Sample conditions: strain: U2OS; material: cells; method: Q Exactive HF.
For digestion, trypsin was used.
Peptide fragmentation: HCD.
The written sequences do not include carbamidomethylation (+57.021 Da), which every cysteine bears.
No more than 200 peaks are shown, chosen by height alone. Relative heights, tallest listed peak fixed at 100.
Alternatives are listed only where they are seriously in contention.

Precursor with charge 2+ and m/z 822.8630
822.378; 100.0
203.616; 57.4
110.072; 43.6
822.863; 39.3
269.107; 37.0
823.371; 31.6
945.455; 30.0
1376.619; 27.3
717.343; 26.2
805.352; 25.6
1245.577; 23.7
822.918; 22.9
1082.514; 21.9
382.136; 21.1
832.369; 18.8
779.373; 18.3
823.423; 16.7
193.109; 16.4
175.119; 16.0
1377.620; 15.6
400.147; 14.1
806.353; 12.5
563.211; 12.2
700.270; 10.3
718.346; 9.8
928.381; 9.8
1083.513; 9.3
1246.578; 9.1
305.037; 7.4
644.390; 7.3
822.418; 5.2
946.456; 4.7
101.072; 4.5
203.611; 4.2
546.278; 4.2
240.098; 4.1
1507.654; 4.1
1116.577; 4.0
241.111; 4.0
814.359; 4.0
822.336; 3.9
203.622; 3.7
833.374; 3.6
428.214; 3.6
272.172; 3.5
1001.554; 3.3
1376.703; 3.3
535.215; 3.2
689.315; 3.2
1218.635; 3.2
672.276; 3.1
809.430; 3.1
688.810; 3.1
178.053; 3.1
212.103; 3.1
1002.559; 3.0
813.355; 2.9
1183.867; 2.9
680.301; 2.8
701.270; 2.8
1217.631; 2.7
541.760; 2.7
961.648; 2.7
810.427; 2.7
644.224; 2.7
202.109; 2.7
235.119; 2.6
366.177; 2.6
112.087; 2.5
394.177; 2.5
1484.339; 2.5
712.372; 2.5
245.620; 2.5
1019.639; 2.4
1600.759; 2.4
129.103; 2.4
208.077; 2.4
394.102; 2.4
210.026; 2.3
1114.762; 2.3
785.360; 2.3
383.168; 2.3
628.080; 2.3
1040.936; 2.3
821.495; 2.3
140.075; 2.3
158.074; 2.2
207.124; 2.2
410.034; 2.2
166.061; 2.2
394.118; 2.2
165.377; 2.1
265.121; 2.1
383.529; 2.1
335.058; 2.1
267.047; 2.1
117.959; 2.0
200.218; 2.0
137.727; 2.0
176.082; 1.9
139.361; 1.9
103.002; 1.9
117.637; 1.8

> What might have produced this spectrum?
HMMYHLDGNSHFR
Probability: 99%

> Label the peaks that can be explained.
Imm-H (110.072); Imm-R-NH3 (112.087); y(1) (175.119); a(2) (241.111); b(2) (269.107); int(HLD) (366.177); b(3)-H2O (382.136); b(3) (400.147); a(4) (535.215); y(9) 2+ (541.760); y(4) (546.278); b(4) (563.211); a(5) (672.276); y(11)-NH3 2+ (680.301); y(11) 2+ (688.810); y(11) 2+ iso1 (689.315); b(5) (700.270); b(5) iso1 (701.270); y(6) (717.343); y(6) iso1 (718.346); a(6) (785.360); b(6) (813.355); prec 2+ (822.863); prec 2+ iso1 (823.371); y(7) (832.369); y(7) iso1 (833.374); b(7) (928.381); y(8) (945.455); y(8) iso1 (946.456); y(9) (1082.514); y(9) iso1 (1083.513); y(10) (1245.577); y(10) iso1 (1246.578); y(11) (1376.619); y(11) iso1 (1377.620); y(12) (1507.654)

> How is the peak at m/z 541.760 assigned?
The ion observed at m/z 541.760 is y(9) 2+. It represents the last 9 residues (HLDGNSHFR), charge 2+.

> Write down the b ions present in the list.
b2, b3, b4, b5, b6 and b7.